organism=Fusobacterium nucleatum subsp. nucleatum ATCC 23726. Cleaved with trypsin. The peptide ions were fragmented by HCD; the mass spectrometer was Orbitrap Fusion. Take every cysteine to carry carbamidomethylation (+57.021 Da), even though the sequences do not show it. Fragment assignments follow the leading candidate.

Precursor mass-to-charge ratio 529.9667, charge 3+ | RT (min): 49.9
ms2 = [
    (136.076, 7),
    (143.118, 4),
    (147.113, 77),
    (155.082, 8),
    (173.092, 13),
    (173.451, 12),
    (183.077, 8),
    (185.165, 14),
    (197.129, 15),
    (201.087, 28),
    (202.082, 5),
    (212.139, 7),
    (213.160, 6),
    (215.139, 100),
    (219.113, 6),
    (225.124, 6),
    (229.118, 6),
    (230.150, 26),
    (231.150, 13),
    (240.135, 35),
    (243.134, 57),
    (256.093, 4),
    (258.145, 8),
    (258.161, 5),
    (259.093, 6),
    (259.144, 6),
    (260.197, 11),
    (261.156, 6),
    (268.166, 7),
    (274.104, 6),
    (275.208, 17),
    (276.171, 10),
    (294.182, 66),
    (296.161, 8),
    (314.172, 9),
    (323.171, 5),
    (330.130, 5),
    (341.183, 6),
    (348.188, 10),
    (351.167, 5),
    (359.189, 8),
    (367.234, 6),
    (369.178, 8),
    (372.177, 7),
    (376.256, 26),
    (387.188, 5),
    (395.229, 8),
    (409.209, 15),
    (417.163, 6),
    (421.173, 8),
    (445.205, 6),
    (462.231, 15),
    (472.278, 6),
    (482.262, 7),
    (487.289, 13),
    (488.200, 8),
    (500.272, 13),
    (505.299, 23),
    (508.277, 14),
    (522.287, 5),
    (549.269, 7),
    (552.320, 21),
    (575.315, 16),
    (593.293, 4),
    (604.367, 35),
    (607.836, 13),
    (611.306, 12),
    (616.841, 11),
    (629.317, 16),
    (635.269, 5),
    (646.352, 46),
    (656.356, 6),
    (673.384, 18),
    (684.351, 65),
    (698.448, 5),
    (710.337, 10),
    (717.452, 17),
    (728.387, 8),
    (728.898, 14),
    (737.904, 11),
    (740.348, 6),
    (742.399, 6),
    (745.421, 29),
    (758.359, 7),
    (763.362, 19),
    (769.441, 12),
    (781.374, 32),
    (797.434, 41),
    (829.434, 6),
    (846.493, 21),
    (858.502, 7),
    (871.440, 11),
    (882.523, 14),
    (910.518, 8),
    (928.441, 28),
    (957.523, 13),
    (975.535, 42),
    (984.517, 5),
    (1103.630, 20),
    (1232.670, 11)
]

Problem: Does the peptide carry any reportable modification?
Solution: No reportable modification.

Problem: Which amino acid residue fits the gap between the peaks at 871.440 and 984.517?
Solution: The separation is 113.077, consistent with leucine or isoleucine (L/I) at residue mass 113.084.

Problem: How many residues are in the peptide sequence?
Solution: 13 residues long.

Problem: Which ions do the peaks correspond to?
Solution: {"147.113": "y1", "275.208": "y2", "376.256": "y3", "505.299": "y4", "604.367": "y5", "717.452": "y6", "846.493": "y7", "975.535": "y8", "1103.630": "y9", "552.320": "y9^2+", "1232.670": "y10", "616.841": "y10^2+", "673.384": "y11^2+", "737.904": "y12^2+", "243.134": "b2", "742.399": "b6", "871.440": "b7", "984.517": "b8", "487.289": "y4-H2O", "957.523": "y8-H2O", "607.836": "y10-H2O^2+", "728.898": "y12-H2O^2+", "225.124": "b2-H2O", "215.139": "a2", "369.178": "internal EKE-H2O", "372.177": "internal EIE", "387.188": "internal EKE", "500.272": "internal EIEK"}

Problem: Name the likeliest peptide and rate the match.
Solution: IEIEKEEIVETKK - 0.99
Likely also present: EAIVALNSNK, charge 2, m/z 529.80; its peaks: b2 201.087, y2 261.156, b3 314.172, y3 348.188, y4 462.231, y5 575.315, y6 646.352, y7 745.421, y8 858.502